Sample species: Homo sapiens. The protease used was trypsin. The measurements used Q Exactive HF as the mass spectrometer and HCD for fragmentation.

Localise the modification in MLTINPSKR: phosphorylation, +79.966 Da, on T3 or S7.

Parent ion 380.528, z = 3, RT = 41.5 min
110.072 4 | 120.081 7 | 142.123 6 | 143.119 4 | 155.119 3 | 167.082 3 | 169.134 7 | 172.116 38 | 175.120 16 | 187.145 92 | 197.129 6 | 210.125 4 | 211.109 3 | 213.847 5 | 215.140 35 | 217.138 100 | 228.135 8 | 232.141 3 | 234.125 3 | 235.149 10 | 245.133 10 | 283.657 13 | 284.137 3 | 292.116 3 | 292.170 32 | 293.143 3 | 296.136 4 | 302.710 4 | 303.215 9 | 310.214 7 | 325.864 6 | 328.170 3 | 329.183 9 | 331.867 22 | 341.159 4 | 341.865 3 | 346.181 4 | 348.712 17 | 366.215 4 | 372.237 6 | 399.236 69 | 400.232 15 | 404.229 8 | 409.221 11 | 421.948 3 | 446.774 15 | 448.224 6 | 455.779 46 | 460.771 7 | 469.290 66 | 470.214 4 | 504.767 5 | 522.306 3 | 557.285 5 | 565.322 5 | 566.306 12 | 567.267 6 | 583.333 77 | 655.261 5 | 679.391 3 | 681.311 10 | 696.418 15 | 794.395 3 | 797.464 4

The signal assigned to b3 at 346.181, y4 at 567.267 and y5 at 681.311 is compatible with S7 and not with T3. S7 bears the modification, and the peptide is MLTINPS(+79.97)KR.

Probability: 0.99
Ion assignments: 217.138 is a2 | 187.145 is int(LT-CO) | 583.333 is y5-H3PO4 | 399.236 is y7-H3PO4²⁺ | 469.290 is y4-H3PO4 | 455.779 is y8-H3PO4²⁺ | 215.140 is int(LT) | 292.170 is y5-H3PO4²⁺ | 348.712 is y6-H3PO4²⁺ | 175.120 is y1 | 696.418 is y6-H3PO4 | 681.311 is y5 | 245.133 is b2 | 235.149 is y4-H3PO4²⁺ | 303.215 is y2 | 329.183 is int(TIN) | 228.135 is int(IN) | 448.224 is y7²⁺ | 372.237 is y3-H3PO4 | 567.267 is y4 | 197.129 is int(LT-H2O) | 504.767 is y8²⁺ | 797.464 is y7-H3PO4 | 346.181 is b3 | 470.214 is y3 | 341.159 is y5²⁺ | 328.170 is b3-H2O | 794.395 is y6 | 284.137 is y4²⁺